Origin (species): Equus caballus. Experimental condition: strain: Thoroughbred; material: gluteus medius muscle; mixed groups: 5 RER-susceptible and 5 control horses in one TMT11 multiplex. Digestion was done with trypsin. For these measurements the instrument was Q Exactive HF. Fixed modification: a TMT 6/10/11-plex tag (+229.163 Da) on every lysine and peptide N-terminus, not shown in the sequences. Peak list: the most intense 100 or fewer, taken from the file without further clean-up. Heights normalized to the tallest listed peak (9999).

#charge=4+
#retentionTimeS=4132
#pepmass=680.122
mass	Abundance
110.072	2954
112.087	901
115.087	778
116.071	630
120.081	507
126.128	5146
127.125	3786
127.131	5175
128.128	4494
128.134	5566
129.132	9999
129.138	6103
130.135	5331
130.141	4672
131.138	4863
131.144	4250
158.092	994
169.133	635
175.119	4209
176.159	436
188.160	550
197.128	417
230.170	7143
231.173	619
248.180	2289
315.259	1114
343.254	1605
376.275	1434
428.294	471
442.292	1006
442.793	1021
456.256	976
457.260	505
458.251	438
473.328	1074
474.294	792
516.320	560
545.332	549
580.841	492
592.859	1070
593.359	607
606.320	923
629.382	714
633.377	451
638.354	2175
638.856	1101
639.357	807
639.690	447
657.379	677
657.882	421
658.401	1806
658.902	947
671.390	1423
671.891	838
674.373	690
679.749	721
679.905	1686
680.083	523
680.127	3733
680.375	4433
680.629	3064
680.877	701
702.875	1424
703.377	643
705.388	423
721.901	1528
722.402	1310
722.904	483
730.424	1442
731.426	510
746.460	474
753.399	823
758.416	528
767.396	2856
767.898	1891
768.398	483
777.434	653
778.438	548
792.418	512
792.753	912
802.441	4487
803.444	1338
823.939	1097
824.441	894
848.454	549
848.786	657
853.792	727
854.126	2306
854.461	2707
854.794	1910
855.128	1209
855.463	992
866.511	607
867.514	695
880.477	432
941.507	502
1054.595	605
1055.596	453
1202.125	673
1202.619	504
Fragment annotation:
175.119: y1
606.320: y5
705.388: y6
802.441: y7
592.859: y10(2+)
657.379: y11(2+)
721.901: y12(2+)
792.418: y18(3+)
343.254: b1
474.294: b2
545.332: b3
674.373: b4
516.320: b5(2+)
580.841: b6(2+)
638.354: b7(2+)
702.875: b8(2+)
767.396: b9(2+)
823.939: b10(2+)
880.477: b11(2+)
158.092: y1-NH3
941.507: y8-NH3
1054.595: y9-NH3
315.259: a1
680.127: precursor(4+)
112.087: imm R-NH3
230.170: cleaved tag
126.128: reporter ion
127.125: reporter ion
127.131: reporter ion
128.128: reporter ion
128.134: reporter ion
129.132: reporter ion
129.138: reporter ion
130.135: reporter ion
130.141: reporter ion
131.138: reporter ion
131.144: reporter ion
231.173: cleaved tag isotope
593.359: y10(2+) isotope
638.856: b7(2+) isotope
639.357: b7(2+) 2nd isotope
657.882: y11(2+) isotope
680.375: precursor(4+) isotope
680.629: precursor(4+) 2nd isotope
680.877: precursor(4+) 3rd isotope
703.377: b8(2+) isotope
722.402: y12(2+) isotope
722.904: y12(2+) 2nd isotope
767.898: b9(2+) isotope
768.398: b9(2+) 2nd isotope
792.753: y18(3+) isotope
803.444: y7 isotope
824.441: b10(2+) isotope
1055.596: y9-NH3 isotope
Rank 1: IMAEKEDEELLRPVTTTQR
How sure: confident
Other possibilities: none close
PTMs: only the fixed ones
Bond coverage: 15 of 18
Protein match: Titin (TTN, A0A5F5PKC5)
Protein positions: 33086-33104
Taxon: Equus caballus
Order not fixed by the main ion series: T15-Q18